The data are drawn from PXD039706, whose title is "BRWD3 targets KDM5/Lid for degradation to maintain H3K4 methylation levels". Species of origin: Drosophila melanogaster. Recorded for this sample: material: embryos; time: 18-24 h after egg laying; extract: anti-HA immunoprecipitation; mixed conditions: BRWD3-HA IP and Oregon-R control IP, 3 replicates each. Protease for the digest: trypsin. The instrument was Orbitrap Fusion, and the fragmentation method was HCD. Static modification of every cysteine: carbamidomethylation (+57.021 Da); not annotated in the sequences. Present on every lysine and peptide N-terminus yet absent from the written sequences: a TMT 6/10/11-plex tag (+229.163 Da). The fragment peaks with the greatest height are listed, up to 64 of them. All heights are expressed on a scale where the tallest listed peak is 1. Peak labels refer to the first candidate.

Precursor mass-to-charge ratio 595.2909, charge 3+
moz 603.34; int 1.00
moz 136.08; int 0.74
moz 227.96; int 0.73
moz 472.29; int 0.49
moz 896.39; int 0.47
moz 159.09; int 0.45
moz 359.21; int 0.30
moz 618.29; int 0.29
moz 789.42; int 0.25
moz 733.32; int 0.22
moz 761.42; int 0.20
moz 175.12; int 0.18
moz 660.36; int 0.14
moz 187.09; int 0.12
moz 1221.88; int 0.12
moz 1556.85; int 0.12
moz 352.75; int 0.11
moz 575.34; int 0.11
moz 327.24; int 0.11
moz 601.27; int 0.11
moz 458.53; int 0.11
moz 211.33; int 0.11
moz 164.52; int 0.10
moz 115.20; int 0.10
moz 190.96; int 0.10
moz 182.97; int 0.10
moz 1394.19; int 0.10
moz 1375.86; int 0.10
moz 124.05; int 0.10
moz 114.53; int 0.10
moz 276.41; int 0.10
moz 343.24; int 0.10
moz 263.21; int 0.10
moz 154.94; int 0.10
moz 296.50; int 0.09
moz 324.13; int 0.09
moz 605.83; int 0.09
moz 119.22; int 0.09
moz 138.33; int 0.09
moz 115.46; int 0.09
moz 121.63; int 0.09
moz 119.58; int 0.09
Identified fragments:
603.34  b3
136.08  imm(Y)
472.29  b2
896.39  y7
159.09  imm(W)
359.21  b1
618.29  y5
789.42  b4
733.32  y6
761.42  a4
175.12  y1
575.34  a3
601.27  y5-NH3
Ranking:
1. ELMWVYDNSQNR (0.99)
Cleavages seen: 8 of 11 | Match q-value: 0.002 | Source protein: DNA topoisomerase 2 (Top2, P15348) | Neutral mass: 1782.851 Da | Order not fixed by the main ion series: N8-N11